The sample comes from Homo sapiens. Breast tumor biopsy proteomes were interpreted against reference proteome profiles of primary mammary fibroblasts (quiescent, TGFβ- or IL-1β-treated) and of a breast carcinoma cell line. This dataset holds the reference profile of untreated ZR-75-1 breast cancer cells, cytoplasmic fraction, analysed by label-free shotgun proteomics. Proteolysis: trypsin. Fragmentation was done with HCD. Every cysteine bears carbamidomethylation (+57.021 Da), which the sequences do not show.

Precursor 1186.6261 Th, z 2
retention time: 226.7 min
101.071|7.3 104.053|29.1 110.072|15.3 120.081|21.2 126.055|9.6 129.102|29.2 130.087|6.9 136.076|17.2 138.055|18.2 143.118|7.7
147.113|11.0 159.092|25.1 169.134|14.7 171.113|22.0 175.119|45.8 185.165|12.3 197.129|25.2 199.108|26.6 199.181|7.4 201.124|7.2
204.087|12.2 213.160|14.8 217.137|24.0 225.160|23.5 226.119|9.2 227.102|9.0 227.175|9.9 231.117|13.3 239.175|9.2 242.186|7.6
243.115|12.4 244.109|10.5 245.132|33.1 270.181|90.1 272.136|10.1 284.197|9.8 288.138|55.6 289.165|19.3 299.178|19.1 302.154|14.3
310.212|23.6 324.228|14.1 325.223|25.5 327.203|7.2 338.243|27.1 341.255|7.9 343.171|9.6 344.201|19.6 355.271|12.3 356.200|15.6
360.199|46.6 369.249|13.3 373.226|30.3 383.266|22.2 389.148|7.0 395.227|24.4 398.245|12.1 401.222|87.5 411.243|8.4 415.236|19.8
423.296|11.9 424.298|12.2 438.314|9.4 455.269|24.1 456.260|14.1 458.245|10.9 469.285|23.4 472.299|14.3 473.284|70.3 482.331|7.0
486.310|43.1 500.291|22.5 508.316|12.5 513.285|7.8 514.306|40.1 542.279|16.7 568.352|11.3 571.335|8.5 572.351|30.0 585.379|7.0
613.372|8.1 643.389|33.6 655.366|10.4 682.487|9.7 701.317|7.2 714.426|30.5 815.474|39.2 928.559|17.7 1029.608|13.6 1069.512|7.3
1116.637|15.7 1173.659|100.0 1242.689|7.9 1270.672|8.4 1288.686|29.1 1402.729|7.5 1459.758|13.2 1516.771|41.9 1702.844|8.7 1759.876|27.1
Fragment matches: y1+ +R = 175.119 | y2+ +N = 289.165 | y3+ +A = 360.199 | y4+ +L = 473.284 | y5+ +V = 572.351 | y6+ +A = 643.389 | y7+ +A = 714.426 | y8+ +T = 815.474 | y9+ +L = 928.559 | y10+ +T = 1029.608 | y11+ +S = 1116.637 | y12+ +G = 1173.659 | y13+ +N[+0.9840] = 1288.686 | y14+ +N = 1402.729 | y15+ +G = 1459.758 | y16+ +G = 1516.771 | y17+ +W = 1702.844 | y18+ +G = 1759.876 | b2+ +LG = 171.113 | b3+ +V = 270.181 | b4+ +M = 401.222 | b5+ +L = 514.306 | b6+ +V = 613.372 | y2-NH3+ = 272.136 | y3-NH3+ = 343.171 | y4-H2O+ = 455.269 | y4-NH3+ = 456.260 | y13-H2O+ = 1270.672 | a2+ = 143.118 | a3+ = 242.186 | a4+ = 373.226 | a5+ = 486.310 | a6+ = 585.379 | LV-CO internal = 185.165 | LV internal = 213.160 | ML-CO internal = 217.137 | VM internal = 231.117 | GW internal = 244.109 | ML internal = 245.132 | AVL internal = 284.197 | GVM internal = 288.138 | VML internal = 344.201 | imm M = 104.053 | imm W = 159.092
Peptide: LGVMLVGWGGNN[+0.9840]GSTLTAAVLANR (high, 98%)
Molecular formula: C103H170N30O32S
Monoisotopic mass: 2371.2318 Da
Error: +2.5 ppm
Explained intensity: 61%
Bond coverage: 22 of 23
From protein: Inositol-3-phosphate synthase 1 (ISYNA1, Q9NPH2)
Protein's organism: Homo sapiens
Precursor neutral mass: 2371.238 Da
Residues the ladder does not order: L1-G2